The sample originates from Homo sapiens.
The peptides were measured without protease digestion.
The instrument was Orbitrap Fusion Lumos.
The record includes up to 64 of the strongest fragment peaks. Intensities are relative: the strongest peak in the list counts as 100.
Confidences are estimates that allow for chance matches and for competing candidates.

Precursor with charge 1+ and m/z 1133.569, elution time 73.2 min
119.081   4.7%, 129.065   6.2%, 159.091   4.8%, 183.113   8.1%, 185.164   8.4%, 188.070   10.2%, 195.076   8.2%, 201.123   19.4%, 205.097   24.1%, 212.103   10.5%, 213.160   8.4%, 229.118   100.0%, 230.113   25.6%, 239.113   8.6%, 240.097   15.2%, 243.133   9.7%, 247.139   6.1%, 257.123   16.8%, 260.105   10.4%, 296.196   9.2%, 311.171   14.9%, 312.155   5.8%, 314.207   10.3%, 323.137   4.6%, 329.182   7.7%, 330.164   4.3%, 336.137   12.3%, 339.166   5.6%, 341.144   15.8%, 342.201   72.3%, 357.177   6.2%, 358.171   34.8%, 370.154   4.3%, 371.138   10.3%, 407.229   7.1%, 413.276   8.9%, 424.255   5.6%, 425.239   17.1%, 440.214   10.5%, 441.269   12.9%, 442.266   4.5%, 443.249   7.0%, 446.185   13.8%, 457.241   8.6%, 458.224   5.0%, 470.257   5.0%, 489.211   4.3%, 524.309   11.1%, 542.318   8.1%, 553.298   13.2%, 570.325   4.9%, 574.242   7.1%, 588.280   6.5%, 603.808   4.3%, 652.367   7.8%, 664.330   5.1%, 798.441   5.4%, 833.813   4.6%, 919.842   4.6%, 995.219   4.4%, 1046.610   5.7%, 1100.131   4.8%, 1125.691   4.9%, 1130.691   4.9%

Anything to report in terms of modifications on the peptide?
No, nothing to report.

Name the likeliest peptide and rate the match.
VELVTQQMW
ID confidence: 99%
Close rivals: none close

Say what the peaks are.
immonium W at 159.091 | a2 at 201.123 | y1 at 205.097 | b2 at 229.118 | internal VTQ-18 at 311.171 | a3 at 314.207 | internal VTQ at 329.182 | y2 at 336.137 | b3 at 342.201 | internal TQQ at 358.171 | a4 at 413.276 | b4 at 441.269 | internal LVTQ at 442.266 | internal ELVT at 443.249 | y3-18 at 446.185 | internal VTQQ at 457.241 | internal TQQM at 489.211 | b5-18 at 524.309 | b5 at 542.318 | y4-18 at 574.242 | b6-18 at 652.367 | b7 at 798.441

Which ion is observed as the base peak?
The peak at m/z 229.118 belongs to b2, i.e. the first 2 residues (VE), charge 1+.